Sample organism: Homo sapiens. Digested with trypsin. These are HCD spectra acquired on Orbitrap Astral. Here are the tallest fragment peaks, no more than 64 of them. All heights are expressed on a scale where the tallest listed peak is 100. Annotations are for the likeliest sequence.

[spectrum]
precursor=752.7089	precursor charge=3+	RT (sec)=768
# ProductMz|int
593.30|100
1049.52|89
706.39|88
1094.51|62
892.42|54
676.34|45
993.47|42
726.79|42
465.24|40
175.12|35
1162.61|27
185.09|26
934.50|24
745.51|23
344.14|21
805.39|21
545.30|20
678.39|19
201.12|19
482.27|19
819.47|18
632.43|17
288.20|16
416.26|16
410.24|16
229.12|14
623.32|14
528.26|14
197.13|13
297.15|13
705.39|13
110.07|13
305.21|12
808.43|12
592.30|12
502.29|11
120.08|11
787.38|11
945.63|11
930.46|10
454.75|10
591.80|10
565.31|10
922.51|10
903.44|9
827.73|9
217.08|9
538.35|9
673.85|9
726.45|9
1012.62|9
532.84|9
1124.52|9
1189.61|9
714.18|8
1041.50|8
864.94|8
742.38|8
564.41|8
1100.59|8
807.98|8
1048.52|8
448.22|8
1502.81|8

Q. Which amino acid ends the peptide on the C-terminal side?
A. R, that is, arginine.

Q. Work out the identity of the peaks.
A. 175.12 is y1+, 201.12 is int(LD-CO), 217.08 is int(SE), 229.12 is int(LD), 288.20 is y2+, 305.21 is intact tag, 344.14 is int(LDD), 416.26 is y3+, 465.24 is b1+, 545.30 is y4+, 565.31 is a2+, 593.30 is b2+, 676.34 is y5+, 678.39 is a3+, 706.39 is b3+, 787.38 is y6-H2O+, 805.39 is y6+, 819.47 is b4+, 892.42 is y7+, 934.50 is b5+, 993.47 is y8+, 1049.52 is b6+, 1094.51 is y9+, 1162.61 is b7+

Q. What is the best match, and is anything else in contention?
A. (+304.21)-C(+57.02)QLLDDLTTSEMEQLR
Certainty: 99%

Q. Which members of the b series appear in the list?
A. b1, b2, b3, b4, b5, b6 and b7.